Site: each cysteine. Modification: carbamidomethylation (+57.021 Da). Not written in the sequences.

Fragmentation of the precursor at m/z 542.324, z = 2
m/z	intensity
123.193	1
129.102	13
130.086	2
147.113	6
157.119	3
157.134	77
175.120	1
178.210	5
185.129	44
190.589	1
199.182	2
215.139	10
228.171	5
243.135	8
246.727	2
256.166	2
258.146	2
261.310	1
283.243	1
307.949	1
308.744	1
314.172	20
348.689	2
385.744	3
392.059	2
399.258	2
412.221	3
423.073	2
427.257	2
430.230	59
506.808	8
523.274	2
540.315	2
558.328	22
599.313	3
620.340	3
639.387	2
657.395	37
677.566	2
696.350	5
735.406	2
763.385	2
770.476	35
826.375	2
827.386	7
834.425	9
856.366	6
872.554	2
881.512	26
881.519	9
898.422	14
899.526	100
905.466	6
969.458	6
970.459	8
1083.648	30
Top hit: AIEIVKPGEK (confidence 99%)
Modified residues: none; Formula: C49H86N12O15; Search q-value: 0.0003; Neutral mass: 1082.633 Da; Residues whose order the peaks leave open: P7-E9
Labelled peaks:
y1: 147.113
y4: 430.230
y5: 558.328
y6: 657.395
y7: 770.476
y7^2: 385.744
y8: 899.526
y9^2: 506.808
b2: 185.129
b3: 314.172
b4: 427.257
y1-H2O: 129.102
y1-NH3: 130.086
y2-H2O: 258.146
y4-H2O: 412.221
y5-H2O: 540.315
y6-H2O: 639.387
y8-H2O: 881.512
a2: 157.134
precursor: 1083.648
internal-IE-CO: 215.139
internal-VK: 228.171
internal-IE: 243.135

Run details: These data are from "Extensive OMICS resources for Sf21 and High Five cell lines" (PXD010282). Organisms in this study: Spodoptera frugiperda and Trichoplusia ni. Recorded for this sample: strain: High Five; material: cells; extract: tryptic peptides, high pH reversed-phase prefractionated; method: MaxQuant Andromeda peak list, HCD FTMS. The digest was prepared with trypsin. Peaks come from MaxQuant's processed lists, in which most multiply charged fragments are given as 1+.